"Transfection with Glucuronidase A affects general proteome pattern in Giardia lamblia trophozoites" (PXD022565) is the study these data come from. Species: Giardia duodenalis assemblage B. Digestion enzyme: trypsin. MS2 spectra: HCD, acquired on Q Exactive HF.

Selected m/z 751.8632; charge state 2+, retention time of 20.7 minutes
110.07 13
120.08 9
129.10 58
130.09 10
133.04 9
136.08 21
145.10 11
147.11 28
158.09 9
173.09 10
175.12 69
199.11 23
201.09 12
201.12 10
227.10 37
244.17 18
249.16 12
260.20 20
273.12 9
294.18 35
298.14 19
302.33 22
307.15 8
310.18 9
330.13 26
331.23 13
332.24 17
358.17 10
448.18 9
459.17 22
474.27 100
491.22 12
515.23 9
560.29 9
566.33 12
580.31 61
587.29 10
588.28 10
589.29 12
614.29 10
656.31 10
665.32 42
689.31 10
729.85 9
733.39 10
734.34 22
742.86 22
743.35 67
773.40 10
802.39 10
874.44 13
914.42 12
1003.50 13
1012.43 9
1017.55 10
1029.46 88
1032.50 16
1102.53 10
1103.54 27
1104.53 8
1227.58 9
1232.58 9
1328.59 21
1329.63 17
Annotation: 175.12 (y1 +R); 474.27 (y4 +VAE); 589.29 (y5 +D); 773.40 (y7 +AL); 1003.50 (y9 +ET); 580.31 (y10^2 +R); 914.42 (b8); 1029.46 (b9 +D); 515.23 (b9^2); 1328.59 (b12 +VAE); 158.09 (y1-NH3); 358.17 (y3-NH3); 1012.43 (b9-NH3); 742.86 (precursor-H2O^2); 743.35 (precursor-NH3^2)
Interpretation: NNDRETALDVAER
Confidence: high
Chemical formula: C59H99N21O25 | Calculated mass: 1501.7121 Da | Precursor error: -0.2 ppm | Bonds covered: 6 of 12 | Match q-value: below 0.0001 | Measured neutral mass: 1501.712 Da | Stretches of unproven order: N1-D3, E5-T6, A7-L8, V10-E12